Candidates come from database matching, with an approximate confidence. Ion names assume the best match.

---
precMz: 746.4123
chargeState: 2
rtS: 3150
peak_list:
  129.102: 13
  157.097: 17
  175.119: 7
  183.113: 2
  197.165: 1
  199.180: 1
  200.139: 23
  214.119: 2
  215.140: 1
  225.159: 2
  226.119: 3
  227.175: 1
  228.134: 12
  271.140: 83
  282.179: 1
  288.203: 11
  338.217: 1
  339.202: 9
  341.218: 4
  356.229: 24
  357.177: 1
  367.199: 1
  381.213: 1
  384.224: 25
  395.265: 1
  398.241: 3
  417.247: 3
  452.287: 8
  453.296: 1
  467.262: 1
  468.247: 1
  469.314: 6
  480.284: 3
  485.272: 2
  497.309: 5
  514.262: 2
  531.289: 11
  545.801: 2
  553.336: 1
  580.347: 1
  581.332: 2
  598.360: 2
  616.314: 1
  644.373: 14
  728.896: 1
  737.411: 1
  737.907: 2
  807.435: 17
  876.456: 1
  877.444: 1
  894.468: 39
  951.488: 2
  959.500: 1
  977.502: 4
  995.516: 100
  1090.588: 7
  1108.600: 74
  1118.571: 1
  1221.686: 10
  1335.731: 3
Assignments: y1 +R (175.12); y2 +L (288.20); y3 +E (417.25); y4 +N (531.29); y5 +I (644.37); y6 +Y (807.44); y7 +S (894.47); y8 +T (995.52); y9 +L (1108.60); y10 +I (1221.69); y11 +N (1335.73); b2 +GV (157.10); b3 +N (271.14); b4 +I (384.22); b5 +L (497.31); b6 +T (598.36); y4-NH3 (514.26); y7-H2O (876.46); y7-NH3 (877.44); y8-H2O (977.50); y9-H2O (1090.59); y9-H2O 2+ (545.80); b4-NH3 (367.20); b5-NH3 (480.28); b6-H2O (580.35); b6-NH3 (581.33); a2 (129.10); a4 (356.23); a5 (469.31); p-H2O 2+ (737.41); internal IL-CO (199.18); internal NI-CO (200.14); internal VN (214.12); internal LT (215.14); internal IL (227.18); internal NI (228.13); internal NIL (341.22); internal INE (357.18); p-H2O 2+ isotope (737.91)
Potential peptides:
1. GVNILTSYINELR (confident, 99%)
Matched intensity: 92%
Backbone bonds with an ion: 11 of 12
Neutral mass: 1490.810 Da

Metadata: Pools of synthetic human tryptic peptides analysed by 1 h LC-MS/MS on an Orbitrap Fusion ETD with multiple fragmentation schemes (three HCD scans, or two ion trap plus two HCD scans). Sample details: run type: standard. These are HCD spectra. The sample consists of synthetic peptides.